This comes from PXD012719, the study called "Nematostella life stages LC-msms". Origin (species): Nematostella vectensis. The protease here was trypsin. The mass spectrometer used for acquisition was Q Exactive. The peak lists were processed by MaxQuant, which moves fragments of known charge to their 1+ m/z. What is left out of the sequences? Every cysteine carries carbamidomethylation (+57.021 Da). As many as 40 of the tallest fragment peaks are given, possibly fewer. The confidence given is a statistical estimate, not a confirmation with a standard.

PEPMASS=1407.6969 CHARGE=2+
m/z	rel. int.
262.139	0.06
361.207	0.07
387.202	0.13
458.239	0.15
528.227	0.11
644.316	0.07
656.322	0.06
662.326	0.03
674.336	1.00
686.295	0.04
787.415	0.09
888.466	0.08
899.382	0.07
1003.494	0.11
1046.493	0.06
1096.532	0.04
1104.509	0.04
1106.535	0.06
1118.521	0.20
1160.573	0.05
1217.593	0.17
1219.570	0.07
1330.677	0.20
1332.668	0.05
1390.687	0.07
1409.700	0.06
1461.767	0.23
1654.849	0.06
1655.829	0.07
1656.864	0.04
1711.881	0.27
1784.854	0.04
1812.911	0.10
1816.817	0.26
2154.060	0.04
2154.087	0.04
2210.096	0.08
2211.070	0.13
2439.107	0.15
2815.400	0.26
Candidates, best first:
  SIWAFGPENTGPNILVDDTLPSEVDK - 99%
PTMs: none
Formula: C126H192N30O43
Calculated mass: 2813.3760 Da
Intensity explained: 63%
Measured neutral mass: 2813.379 Da
Order not shown by the fragments: S1-W3, P7-N9, P12-I14, P21-E23, D25-K26
Peak assignments:
y2	262.139
y3	361.207
b3	387.202
b4	458.239
internal PSEVD	528.227
b6-H2O	644.316
y6-H2O	656.322
b6	662.326
y6	674.336
y7	787.415
y8	888.466
y9	1003.494
y21-H2O²⁺	1096.532
y10	1118.521
y11	1217.593
y12	1330.677
y15	1654.849
y16	1711.881
y17	1812.911
y21	2210.096